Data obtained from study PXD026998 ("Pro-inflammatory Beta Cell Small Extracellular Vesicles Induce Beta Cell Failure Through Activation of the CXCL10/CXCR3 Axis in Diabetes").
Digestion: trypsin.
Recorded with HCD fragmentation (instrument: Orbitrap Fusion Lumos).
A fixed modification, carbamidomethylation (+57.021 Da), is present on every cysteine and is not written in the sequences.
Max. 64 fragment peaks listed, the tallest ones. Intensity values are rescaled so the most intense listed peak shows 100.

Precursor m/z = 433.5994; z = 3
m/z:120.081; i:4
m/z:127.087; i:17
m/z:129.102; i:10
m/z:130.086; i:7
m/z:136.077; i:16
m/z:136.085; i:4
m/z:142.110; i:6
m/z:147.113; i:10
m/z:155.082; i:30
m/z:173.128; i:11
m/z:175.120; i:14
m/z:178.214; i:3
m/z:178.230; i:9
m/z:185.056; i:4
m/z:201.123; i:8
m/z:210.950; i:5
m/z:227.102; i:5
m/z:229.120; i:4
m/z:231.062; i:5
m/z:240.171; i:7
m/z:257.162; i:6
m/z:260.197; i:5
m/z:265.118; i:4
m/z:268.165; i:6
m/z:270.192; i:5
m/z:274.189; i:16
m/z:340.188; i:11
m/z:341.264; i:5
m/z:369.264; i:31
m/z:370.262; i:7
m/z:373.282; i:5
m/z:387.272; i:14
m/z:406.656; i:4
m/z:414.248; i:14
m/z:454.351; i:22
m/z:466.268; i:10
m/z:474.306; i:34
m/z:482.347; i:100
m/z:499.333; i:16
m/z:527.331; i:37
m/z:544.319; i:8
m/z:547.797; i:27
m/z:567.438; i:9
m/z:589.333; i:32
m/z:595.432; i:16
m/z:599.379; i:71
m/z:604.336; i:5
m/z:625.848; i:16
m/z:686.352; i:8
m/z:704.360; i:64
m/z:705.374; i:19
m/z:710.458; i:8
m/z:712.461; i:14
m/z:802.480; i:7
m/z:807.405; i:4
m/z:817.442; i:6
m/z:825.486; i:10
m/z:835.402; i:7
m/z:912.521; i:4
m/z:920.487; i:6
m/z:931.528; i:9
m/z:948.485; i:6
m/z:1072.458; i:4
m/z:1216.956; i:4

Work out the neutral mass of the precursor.
Using (m/z − 1.00728) × 3, the mass is 1297.776 Da.

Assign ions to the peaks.
127.087,b2-NH3²⁺
173.128,internal SI-CO
175.120,y1
201.123,internal SI
229.120,internal ID
231.062,internal DD
257.162,y2-NH3
270.192,b2
274.189,y2
341.264,a3
369.264,b3
387.272,y3
454.351,a4
474.306,y4
482.347,b4
567.438,a5
589.333,y5
595.432,b5
686.352,y6-H2O
704.360,y6
710.458,b6
817.442,y7
825.486,b7
912.521,b8

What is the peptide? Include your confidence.
RIVLIDDSIVR - 0.99
Likely interfering peptide: RISGLIYEETRGVLK, 4+, precursor 434.25. Ions: y1 147.113, y2 260.197, b4 414.248, b5 527.331, y7 802.480, y8 931.528